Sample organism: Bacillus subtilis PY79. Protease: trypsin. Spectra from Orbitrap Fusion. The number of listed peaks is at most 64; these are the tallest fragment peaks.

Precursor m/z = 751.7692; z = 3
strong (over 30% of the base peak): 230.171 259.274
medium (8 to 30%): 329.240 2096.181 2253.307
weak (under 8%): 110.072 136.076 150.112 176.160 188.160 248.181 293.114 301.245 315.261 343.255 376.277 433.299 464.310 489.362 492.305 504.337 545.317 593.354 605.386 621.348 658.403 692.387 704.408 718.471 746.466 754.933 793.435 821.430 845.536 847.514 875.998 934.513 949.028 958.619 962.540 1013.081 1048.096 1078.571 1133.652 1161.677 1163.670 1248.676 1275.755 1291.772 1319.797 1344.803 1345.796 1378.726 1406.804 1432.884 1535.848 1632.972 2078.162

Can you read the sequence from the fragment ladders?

The 3+ precursor at m/z 751.7692 corresponds to a neutral mass of 2252.286 Da.

From a start of water plus a proton (19.018), the y ions read from the C-terminal end:
y1 376.277: +357.259 = K(+229.16)
y2 433.299: +57.022 = G
y3 504.337: +71.038 = A
y4 605.386: +101.049 = T
y5 718.471: +113.085 = L/I
y6 847.514: +129.043 = E
y7 962.540: +115.026 = D
y8 1319.797: +357.257 = K(+229.16)
y9 1432.884: +113.087 = L/I
y11 1632.972: +200.088 = a mass that would fit A + E
Going from the last y ion to the whole peptide (MH+): 620.32 = an open gap

Starting from a proton (1.007), the b series reads from the N-terminus:
b1 329.240: +328.233 = V with the terminal +229.16
b2 492.305: +163.065 = Y
b3 621.348: +129.043 = E
b4 692.387: +71.039 = A
b5 821.430: +129.043 = E
b6 934.513: +113.083 = L/I
b7 1291.772: +357.259 = K(+229.16)
b8 1406.804: +115.032 = D
b9 1535.848: +129.044 = E

The peptide comes out as [+229.1629]-VYEAEIK[+229.1629]DELTAGK[+229.1629], calculated mass 2252.287 Da. The steps do not tell L from I, so the letters chosen there are not shown by the ladders.

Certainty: confident, 99%
Identified fragments: {"immonium Y": 136.076, "whole tag": 230.171, "a1": 301.245, "b1": 329.240, "y1": 376.277, "y2": 433.299, "a2": 464.310, "b2": 492.305, "y3": 504.337, "a3": 593.354, "y4": 605.386, "b3": 621.348, "b4": 692.387, "y5": 718.471, "a5": 793.435, "b5": 821.430, "y6": 847.514, "b6": 934.513, "y7": 962.540, "b7": 1291.772, "y8": 1319.797, "b8": 1406.804, "y9": 1432.884, "b9": 1535.848, "y11": 1632.972, "p": 2253.307}
Probably co-isolated: [+229.1629]-ISDLVQEIK[+229.1629] (2+), giving y2 489.362, b3 545.317, b4 658.403, y4 746.466, y5 845.536, y6 958.619